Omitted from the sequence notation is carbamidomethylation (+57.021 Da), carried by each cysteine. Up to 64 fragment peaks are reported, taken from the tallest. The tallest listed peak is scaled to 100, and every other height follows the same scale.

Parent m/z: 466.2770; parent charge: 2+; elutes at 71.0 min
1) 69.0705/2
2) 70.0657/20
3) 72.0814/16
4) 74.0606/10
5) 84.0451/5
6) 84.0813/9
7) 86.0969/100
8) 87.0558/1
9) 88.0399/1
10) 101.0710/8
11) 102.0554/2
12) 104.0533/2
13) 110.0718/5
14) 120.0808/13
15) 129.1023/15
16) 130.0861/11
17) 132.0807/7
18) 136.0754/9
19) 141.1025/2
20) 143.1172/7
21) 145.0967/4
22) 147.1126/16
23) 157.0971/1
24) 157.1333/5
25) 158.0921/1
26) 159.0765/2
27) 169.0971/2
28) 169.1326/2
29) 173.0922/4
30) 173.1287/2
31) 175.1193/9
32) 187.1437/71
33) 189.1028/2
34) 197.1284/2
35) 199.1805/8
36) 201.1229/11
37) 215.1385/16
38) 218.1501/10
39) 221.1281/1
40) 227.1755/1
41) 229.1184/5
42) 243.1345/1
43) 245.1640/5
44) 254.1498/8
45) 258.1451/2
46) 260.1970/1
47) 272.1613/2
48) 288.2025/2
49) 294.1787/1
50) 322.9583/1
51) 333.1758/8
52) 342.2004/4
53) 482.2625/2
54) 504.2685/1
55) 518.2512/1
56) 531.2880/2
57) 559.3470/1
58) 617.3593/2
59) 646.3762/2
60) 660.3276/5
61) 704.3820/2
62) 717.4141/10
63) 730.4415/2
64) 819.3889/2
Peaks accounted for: 147.11 = y1 +K | 218.15 = y2 +A | 333.18 = y3 +D | 559.35 = y5 +LI | 646.38 = y6 +S | 717.41 = y7 +A | 215.14 = b2 +TL | 129.10 = y1-H2O | 130.09 = y1-NH3 | 201.12 = y2-NH3 | 197.13 = b2-H2O | 74.06 = a1 | 187.14 = a2 | 159.08 = internal-AS | 199.18 = internal-LI-CO | 227.18 = internal-LI | 229.12 = internal-ID | 254.15 = internal-LAS-H2O | 272.16 = internal-LAS | 342.20 = internal-LID | 84.08 = immonium K-NH3 | 86.10 = immonium L/I | 88.04 = immonium D
Assignment: TLASLIDAK
Probability: 99%
Alternative assignments: none close
Chemical formula: C41H74N10O14; Calculated mass: 930.5386 Da; Error: +0.9 ppm; Explained intensity: 66%; Backbone bonds with an ion: 6 of 8; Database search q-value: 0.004; Neutral mass: 930.539 Da; Order taken from the database: T1-L2

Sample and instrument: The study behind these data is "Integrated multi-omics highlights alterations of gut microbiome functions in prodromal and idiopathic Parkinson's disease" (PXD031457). Recorded for this sample: organism: human gut metagenome; material: feces. The proteins were cleaved with trypsin. Instrument | Q Exactive HF.